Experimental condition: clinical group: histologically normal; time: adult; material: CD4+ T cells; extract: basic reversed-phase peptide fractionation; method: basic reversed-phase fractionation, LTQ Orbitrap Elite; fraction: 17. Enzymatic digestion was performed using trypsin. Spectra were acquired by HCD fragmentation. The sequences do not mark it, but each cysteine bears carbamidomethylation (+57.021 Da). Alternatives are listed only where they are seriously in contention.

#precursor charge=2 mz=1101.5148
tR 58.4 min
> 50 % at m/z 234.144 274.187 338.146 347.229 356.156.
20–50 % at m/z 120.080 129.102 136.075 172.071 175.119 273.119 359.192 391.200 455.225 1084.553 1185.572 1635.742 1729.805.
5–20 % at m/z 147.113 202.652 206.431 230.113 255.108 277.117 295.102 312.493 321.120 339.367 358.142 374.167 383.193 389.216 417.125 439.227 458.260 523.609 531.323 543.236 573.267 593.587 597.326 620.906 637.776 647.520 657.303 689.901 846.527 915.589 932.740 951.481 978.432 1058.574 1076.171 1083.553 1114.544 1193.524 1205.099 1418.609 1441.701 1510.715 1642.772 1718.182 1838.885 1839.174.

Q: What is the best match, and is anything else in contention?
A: (carb)-QTTVSNSQQAYQEAFEISK
Reliability: confident

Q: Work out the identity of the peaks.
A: 147.113 (y1 +K), 234.144 (y2 +S), 347.229 (y3 +I), 951.481 (y8), 1114.544 (y9 +Y), 1185.572 (y10 +A), 1441.701 (y12 +QQ), 1642.772 (y14 +NS), 1729.805 (y15 +S), 172.071 (b1 +(carb)-Q), 273.119 (b2 +T), 374.167 (b3 +T), 129.102 (y1-H2O), 458.260 (y4-H2O), 1510.715 (y13-H2O), 255.108 (b2-H2O), 356.156 (b3-H2O), 455.225 (b4-H2O), 543.236 (b5-NH3), 277.117 (internal FE), 120.080 (immonium F), 136.075 (immonium Y)

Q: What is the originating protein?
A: 14-3-3 protein beta/alpha (YWHAB, P31946), residues 141 to 159.